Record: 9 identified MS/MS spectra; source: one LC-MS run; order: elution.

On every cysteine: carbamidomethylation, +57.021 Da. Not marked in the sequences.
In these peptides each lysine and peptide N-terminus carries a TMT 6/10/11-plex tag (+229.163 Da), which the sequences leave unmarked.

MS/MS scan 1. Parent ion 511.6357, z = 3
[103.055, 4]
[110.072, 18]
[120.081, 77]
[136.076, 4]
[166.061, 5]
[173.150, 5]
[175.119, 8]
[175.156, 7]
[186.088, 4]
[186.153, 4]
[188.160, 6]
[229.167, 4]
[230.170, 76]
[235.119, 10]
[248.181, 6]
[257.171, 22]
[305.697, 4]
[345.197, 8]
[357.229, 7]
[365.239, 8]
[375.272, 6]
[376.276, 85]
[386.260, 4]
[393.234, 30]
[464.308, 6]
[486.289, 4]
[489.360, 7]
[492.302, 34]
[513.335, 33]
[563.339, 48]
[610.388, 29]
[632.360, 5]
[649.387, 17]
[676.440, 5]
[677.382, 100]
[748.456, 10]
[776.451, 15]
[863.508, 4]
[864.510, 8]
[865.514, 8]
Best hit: YVANVFPHK, probability 0.99
Residues whose order the peaks leave open: none
Peak identities:
376.276: y1
513.335: y2
257.171: y2++
610.388: y3
305.697: y3++
393.234: b1
492.302: b2
563.339: b3
677.382: b4
776.451: b5
365.239: a1
464.308: a2
649.387: a4
748.456: a5
186.088: int. AN
235.119: int. PH
110.072: Imm-H
120.081: Imm-F
136.076: Imm-Y
230.170: intact tag

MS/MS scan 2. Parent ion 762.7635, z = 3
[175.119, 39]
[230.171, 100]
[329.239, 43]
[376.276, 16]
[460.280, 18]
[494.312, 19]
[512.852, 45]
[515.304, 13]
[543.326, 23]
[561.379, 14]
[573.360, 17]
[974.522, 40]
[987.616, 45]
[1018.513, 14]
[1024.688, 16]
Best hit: VMLGETNPIDSKPGTIR, probability 0.90
Protein's organism: Danio rerio; Residues whose order the peaks leave open: G4-N7, P8-D10, S11-K12, P13-I16
Peak identities:
175.119: y1
543.326: y5
987.616: y7
494.312: y7++
329.239: b1
460.280: b2
573.360: b3
974.522: b7
230.171: intact tag

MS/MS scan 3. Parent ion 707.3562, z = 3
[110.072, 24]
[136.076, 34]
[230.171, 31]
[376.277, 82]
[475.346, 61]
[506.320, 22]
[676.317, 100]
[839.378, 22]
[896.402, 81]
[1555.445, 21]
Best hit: EMGEYGLENYTEVK, probability 0.90
Protein's organism: Danio rerio; Residues whose order the peaks leave open: E1-E4, L7-E12
Peak identities:
376.277: y1
475.346: y2
676.317: b4
839.378: b5
896.402: b6
136.076: Imm-Y
230.171: intact tag

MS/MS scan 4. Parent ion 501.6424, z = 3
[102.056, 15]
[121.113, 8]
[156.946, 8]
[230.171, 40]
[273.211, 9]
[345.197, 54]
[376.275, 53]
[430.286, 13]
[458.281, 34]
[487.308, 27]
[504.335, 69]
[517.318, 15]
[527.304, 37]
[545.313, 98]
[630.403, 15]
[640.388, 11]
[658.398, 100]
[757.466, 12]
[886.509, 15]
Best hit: DLSLVEIQK, probability 0.99
Protein's organism: Danio rerio; Residues whose order the peaks leave open: none
Peak identities:
376.275: y1
504.335: y2
345.197: b1
458.281: b2
545.313: b3
658.398: b4
757.466: b5
886.509: b6
487.308: y2-NH3
527.304: b3-H2O
640.388: b4-H2O
430.286: a2
517.318: a3
630.403: a4
102.056: Imm-E
230.171: intact tag

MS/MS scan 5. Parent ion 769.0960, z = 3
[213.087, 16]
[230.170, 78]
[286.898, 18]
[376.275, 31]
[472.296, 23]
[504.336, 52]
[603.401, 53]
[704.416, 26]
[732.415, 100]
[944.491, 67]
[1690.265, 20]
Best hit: ELPYPDPTIGQYVVQK, probability 0.90
Protein's organism: Danio rerio; Residues whose order the peaks leave open: E1-L2, P3-Y4, P5-D6, P7-V13
Peak identities:
376.275: y1
504.336: y2
603.401: y3
472.296: b2
732.415: b4
944.491: b6
704.416: a4
213.087: int. PD
230.170: intact tag

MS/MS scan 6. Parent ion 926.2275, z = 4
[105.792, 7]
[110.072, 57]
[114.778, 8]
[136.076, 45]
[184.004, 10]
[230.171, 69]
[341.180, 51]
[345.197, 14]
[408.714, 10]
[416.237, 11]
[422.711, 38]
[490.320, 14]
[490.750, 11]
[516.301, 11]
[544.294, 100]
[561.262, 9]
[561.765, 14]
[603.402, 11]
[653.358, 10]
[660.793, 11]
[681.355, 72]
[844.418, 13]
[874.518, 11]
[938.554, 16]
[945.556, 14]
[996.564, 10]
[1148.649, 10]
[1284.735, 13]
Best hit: DAQHYYNSEAFGVDFSKPEIAAAEINK, probability 0.90
Residues whose order the peaks leave open: Y6-N7, S8-D14, F15-K17, P18-I20, A22-E24, N26-K27
Peak identities:
490.320: y2
603.402: y3
874.518: y6
945.556: y7
1284.735: y10
938.554: y13++
345.197: b1
416.237: b2
544.294: b3
681.355: b4
341.180: b4++
844.418: b5
422.711: b5++
561.262: b7++
660.793: b9-NH3++
516.301: a3
653.358: a4
110.072: Imm-H
136.076: Imm-Y
230.171: intact tag

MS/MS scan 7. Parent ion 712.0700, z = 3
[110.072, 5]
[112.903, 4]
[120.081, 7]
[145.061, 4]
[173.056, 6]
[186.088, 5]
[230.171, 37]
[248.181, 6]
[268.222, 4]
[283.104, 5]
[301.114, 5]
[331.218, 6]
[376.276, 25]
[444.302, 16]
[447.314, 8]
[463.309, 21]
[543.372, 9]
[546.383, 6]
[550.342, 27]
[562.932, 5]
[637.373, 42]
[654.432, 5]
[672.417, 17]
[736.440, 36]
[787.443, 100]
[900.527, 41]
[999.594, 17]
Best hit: TIVEDIVDGQVVSSSK, probability 0.99
Protein's organism: Danio rerio; Residues whose order the peaks leave open: D8-V11
Peak identities:
376.276: y1
463.309: y2
550.342: y3
637.373: y4
736.440: y5
331.218: b1
444.302: b2
543.372: b3
672.417: b4
787.443: b5
900.527: b6
999.594: b7
145.061: int. DG-CO
173.056: int. DG
186.088: int. GQ
301.114: int. DGQ
230.171: intact tag

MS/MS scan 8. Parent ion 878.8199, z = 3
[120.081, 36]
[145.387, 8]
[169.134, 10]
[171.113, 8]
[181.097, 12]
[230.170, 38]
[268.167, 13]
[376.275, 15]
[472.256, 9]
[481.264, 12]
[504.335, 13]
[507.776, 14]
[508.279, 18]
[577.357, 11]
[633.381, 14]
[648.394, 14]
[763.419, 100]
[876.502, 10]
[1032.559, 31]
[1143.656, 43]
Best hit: AYLADPTAFAVAAPVAAATEQK, probability 0.90
Protein's organism: Danio rerio; Residues whose order the peaks leave open: A1-L3, P6-A8, F9-A13, P14-A16, A17-T19
Peak identities:
376.275: y1
504.335: y2
633.381: y3
876.502: y6
1143.656: y9
577.357: b3
648.394: b4
763.419: b5
1032.559: b8
171.113: int. AV
268.167: int. APV
120.081: Imm-F
230.170: intact tag

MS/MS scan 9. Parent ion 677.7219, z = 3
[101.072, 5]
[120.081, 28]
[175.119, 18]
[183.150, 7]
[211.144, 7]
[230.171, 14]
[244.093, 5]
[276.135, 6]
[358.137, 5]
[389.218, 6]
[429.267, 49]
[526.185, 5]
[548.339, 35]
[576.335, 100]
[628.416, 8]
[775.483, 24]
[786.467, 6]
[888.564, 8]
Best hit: AAGFPLNDQLFQLIVR, probability 0.90
Protein's organism: Danio rerio; Residues whose order the peaks leave open: A1-G3, P5-L6, N7-Q9, Q12-V15
Peak identities:
175.119: y1
628.416: y5
775.483: y6
888.564: y7
429.267: b3
576.335: b4
786.467: b6
548.339: a4
183.150: int. PL-CO
211.144: int. PL
244.093: int. DQ
276.135: int. FQ
358.137: int. NDQ
389.218: int. QLF
101.072: Imm-Q
120.081: Imm-F
230.171: intact tag

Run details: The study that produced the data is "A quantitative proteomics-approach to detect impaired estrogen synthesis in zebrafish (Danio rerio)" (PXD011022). Source organism: Danio rerio. The sample: material: testis; time: 21 days exposure. Digestion was done with trypsin. The experiment used Q Exactive as its mass spectrometer.